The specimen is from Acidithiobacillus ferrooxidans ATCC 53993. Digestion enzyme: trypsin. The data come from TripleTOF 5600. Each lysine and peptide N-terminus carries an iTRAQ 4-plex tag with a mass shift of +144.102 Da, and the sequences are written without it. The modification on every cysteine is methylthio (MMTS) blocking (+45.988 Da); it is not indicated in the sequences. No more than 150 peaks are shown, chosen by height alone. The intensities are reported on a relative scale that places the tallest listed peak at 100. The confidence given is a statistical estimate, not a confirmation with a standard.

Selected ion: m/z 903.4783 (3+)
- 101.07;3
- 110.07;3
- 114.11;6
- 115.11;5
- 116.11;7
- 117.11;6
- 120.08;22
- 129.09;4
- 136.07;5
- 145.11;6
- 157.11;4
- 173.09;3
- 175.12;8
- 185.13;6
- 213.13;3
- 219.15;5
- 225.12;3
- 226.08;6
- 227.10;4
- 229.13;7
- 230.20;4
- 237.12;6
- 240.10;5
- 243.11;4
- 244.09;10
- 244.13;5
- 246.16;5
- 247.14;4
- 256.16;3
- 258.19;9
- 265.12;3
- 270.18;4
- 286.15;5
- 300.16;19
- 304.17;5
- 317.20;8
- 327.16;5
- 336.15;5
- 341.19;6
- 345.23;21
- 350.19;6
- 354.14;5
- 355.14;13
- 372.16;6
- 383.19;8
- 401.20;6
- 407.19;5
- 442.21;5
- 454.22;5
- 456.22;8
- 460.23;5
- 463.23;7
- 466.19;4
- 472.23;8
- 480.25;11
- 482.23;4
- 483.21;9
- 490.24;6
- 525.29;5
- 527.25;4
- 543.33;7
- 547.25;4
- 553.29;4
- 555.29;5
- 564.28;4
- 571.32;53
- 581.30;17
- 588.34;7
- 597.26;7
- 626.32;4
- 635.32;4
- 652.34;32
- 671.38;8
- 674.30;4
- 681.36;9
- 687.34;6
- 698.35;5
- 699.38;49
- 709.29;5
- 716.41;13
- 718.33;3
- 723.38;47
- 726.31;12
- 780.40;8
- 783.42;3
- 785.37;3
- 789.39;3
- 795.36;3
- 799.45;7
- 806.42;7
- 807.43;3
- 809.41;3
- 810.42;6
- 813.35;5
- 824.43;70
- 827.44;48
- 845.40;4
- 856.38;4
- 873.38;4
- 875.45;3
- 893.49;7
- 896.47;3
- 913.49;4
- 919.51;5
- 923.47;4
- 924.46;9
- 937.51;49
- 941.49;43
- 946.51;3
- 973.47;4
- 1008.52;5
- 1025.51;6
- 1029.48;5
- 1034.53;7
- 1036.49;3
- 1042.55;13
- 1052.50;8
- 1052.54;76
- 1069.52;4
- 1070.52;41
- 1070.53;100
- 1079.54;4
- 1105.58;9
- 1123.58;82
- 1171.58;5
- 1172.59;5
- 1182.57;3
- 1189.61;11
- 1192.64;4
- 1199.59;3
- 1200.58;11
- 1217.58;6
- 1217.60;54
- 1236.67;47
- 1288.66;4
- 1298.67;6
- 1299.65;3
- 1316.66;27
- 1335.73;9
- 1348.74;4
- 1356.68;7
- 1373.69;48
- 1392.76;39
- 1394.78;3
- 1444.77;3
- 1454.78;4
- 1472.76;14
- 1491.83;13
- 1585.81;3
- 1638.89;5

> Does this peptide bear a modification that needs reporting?
No, nothing to report.

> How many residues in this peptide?
Peptide length = 24 residues.

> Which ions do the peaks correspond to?
101.07 is immonium Q, 114.11 is reporter, 115.11 is reporter, 116.11 is reporter, 117.11 is reporter, 120.08 is immonium F, 136.07 is immonium Y, 157.11 is y1-H2O, 173.09 is int. TA, 175.12 is y1, 219.15 is int. FV-CO, 226.08 is int. NE-H2O, 227.10 is int. PE, 229.13 is y2-NH3, 230.20 is a1, 237.12 is int. TY-CO, 243.11 is int. QN, 244.09 is int. NE, 244.13 is int. TAA, 246.16 is y2, 247.14 is int. FV, 258.19 is b1, 265.12 is int. TY, 270.18 is int. GVL, 300.16 is int. LAD, 304.17 is int. FVG, 317.20 is y3, 336.15 is int. ATY, 345.23 is b2, 401.20 is int. ADLT, 407.19 is int. AATY, 463.23 is y4-NH3, 480.25 is y4, 553.29 is y11-H2O 2+, 564.28 is y5-NH3, 571.32 is b4, 581.30 is y5, 597.26 is int. PEQQN, 635.32 is y6-NH3, 652.34 is y6, 671.38 is a5, 681.36 is b5-H2O, 699.38 is b5, 723.38 is y7, 726.31 is int. PEQQNE, 799.45 is a6, 806.42 is y8-H2O, 807.43 is y8-H2O M+1, 810.42 is b6-NH3, 824.43 is y8, 827.44 is b6, 875.45 is y17-H2O 2+, 919.51 is y9-H2O, 923.47 is b7-H2O, 924.46 is b7-NH3, 937.51 is y9, 941.49 is b7, 1034.53 is y10-H2O, 1052.50 is b8-H2O, 1052.54 is y10, 1070.52 is b8, 1105.58 is y11-H2O, 1123.58 is y11, 1199.59 is b9-H2O, 1200.58 is b9-NH3, 1217.58 is b9, 1217.60 is y23-NH3 2+, 1236.67 is y12, 1288.66 is a10, 1298.67 is b10-H2O, 1299.65 is b10-NH3, 1316.66 is b10, 1335.73 is y13, 1373.69 is b11, 1392.76 is y14, 1472.76 is b12, 1491.83 is y15, 1585.81 is b13, 1638.89 is y16

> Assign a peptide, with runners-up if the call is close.
LSPEQQNEFVGVLADLTAATYAAR
Match probability: 99%

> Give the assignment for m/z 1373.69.
m/z 1373.69 is identified as b11, representing the first 11 residues (LSPEQQNEFVG), charge 1+.

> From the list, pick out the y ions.
y1, y2, y3, y4, y5, y6, y7, y8, y9, y10, y11, y12, y13, y14, y15 and y16.